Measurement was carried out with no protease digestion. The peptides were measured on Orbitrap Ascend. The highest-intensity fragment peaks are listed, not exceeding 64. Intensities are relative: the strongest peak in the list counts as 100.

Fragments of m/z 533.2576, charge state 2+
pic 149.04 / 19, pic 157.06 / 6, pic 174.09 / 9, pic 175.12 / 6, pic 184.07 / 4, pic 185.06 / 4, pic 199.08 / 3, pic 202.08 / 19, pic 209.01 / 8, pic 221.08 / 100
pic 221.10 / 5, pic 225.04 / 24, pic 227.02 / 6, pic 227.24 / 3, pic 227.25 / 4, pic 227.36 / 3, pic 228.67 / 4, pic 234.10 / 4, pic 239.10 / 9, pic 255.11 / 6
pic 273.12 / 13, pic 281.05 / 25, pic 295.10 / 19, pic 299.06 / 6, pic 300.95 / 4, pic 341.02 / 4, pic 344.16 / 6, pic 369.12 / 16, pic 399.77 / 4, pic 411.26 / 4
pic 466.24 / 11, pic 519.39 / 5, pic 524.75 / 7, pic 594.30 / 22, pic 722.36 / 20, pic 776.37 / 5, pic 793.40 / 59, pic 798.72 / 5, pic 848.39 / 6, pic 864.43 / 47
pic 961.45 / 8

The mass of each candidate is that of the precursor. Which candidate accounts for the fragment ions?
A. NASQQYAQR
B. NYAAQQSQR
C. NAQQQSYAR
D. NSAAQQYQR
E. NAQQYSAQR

D
Matches among the b and y ions: 3 for A, 1 for B, 1 for C, 9 for D and 1 for E.

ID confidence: confident
What each peak is:
174.09  a2
175.12  y1
184.07  b2-H2O
185.06  b2-NH3
202.08  b2
255.11  b3-H2O
273.12  b3
344.16  b4
466.24  y3
524.75  p-NH3++
594.30  y4
722.36  y5
776.37  y6-NH3
793.40  y6
864.43  y7